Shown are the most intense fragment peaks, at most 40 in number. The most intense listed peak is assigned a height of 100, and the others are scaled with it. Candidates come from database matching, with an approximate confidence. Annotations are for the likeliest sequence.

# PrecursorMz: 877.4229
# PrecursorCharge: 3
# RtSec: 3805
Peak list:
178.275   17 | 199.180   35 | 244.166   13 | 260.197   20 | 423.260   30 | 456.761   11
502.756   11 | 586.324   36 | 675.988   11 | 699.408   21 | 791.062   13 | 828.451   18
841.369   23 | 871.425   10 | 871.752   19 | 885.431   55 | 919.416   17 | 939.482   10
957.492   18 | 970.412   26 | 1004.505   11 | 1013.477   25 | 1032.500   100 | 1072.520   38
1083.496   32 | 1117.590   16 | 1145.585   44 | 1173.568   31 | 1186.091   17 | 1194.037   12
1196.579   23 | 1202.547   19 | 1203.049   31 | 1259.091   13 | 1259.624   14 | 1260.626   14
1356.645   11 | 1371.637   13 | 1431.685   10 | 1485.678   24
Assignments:
260.197 → y2 +IK
423.260 → y3 +Y
586.324 → y4 +Y
699.408 → y5 +L
828.451 → y6 +E
957.492 → y7 +E
1072.520 → y8 +D
1173.568 → y9 +T
1371.637 → y11 +N(-17.03)T
1485.678 → y12 +N
1202.547 → y19++
1259.091 → y20++ +L
885.431 → b7
1032.500 → b8 +F
1145.585 → b9 +I
1259.624 → b10 +N
1356.645 → b11 +N(-17.03)
939.482 → y7-H2O
1194.037 → y19-NH3++
199.180 → a2
1004.505 → a8
1117.590 → a9
871.425 → parent-H2O+++
871.752 → parent-NH3+++
1203.049 → y19++ isotope
1260.626 → b10 isotope
Interpretation: ILDEREEFINN(-17.03)TTDEELYYIK 0.70
Measured neutral mass: 2629.247 Da

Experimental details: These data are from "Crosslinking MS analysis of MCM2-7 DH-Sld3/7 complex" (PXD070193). The sample originates from Saccharomyces cerevisiae. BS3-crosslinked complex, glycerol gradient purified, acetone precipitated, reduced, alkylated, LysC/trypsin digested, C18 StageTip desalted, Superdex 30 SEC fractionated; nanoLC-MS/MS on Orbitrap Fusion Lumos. Protease for the digest: trypsin. The measurements were made on Orbitrap Fusion Lumos.